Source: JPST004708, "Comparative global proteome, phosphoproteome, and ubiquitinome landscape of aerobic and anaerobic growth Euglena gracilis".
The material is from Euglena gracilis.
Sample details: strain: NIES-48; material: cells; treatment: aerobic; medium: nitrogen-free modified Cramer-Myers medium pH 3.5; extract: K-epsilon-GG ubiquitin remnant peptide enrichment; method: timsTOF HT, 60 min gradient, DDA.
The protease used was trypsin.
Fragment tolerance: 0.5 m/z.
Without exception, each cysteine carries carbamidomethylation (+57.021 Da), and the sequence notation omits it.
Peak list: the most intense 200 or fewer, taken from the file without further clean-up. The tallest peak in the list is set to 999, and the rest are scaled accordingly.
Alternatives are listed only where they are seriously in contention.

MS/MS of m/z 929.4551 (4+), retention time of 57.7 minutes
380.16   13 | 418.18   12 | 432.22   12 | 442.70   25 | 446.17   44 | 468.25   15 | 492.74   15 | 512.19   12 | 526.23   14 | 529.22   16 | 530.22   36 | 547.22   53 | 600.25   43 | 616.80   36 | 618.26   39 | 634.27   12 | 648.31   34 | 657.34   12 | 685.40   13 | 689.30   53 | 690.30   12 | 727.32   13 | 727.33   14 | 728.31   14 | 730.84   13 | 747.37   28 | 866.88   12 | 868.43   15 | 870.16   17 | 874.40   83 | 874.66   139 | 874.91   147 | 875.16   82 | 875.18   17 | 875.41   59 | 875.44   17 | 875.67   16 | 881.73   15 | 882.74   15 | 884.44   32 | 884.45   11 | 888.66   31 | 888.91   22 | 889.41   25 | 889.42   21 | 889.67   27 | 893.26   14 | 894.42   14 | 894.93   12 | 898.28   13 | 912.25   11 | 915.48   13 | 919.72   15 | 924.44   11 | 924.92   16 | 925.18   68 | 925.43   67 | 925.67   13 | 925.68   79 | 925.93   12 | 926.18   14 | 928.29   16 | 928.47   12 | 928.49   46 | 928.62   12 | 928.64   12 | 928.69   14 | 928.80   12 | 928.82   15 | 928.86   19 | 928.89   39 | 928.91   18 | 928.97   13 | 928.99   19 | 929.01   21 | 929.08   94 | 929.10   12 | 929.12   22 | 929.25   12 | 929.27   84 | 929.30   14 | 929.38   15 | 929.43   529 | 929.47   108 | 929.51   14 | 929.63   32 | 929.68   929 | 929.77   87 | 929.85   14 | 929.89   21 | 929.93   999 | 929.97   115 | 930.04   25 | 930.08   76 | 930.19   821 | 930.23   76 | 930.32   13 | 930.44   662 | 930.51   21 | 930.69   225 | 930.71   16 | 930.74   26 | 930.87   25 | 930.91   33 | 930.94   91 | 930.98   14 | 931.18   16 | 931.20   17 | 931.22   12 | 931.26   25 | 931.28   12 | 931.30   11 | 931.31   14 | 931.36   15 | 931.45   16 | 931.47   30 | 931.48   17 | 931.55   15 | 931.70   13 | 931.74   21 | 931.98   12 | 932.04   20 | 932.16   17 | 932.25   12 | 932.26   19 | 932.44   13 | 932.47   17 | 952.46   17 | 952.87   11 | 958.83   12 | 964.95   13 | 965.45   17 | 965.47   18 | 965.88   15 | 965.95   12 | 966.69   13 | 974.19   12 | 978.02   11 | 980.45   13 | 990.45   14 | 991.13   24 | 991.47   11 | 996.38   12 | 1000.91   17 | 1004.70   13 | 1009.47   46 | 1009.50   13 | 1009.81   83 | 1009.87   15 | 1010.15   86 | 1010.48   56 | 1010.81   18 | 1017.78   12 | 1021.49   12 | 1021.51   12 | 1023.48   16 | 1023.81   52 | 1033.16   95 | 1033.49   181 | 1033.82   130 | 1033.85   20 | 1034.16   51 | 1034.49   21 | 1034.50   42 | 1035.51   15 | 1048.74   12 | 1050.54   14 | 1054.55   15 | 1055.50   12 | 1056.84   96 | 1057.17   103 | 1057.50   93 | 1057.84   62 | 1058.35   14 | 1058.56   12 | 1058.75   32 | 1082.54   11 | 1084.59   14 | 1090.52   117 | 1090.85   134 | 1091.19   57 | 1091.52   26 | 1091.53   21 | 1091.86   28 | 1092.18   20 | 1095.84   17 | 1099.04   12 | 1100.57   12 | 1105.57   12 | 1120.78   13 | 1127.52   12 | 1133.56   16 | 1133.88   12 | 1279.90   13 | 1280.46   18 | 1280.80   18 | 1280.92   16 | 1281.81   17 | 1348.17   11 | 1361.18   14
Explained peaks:
432.22  y4
648.31  y6 +TD
747.37  y7 +V
884.44  y8 +H
1009.81  y27 3+
1033.49  y28 3+ +A
1090.85  y30 3+ +TA
446.17  b4
618.26  b6 +TA
689.30  b7 +A
1054.55  b20 2+
600.25  b6-H2O
1056.84  b29 3+ or y29 3+
925.18  precursor-H2O 4+
690.30  b7 isotope
Likeliest peptide: YGPQTAAGDLVFGVCHIYASFNDTFVHVTDISGR
Confidence: secure, 98%
Chemical formula: C167H244N44O51S
Mass error: +9.1 ppm
Matched intensity: 9%
Protein match: 40S small subunit ribosomal protein uS11 (A0A7L5NT04)
Position in protein: 18-51
Precursor neutral mass: 3713.791 Da
Stretches of unproven order: Y1-Q4, T5-A6, G8-S20, F21-V26, T29-D30, I31-R34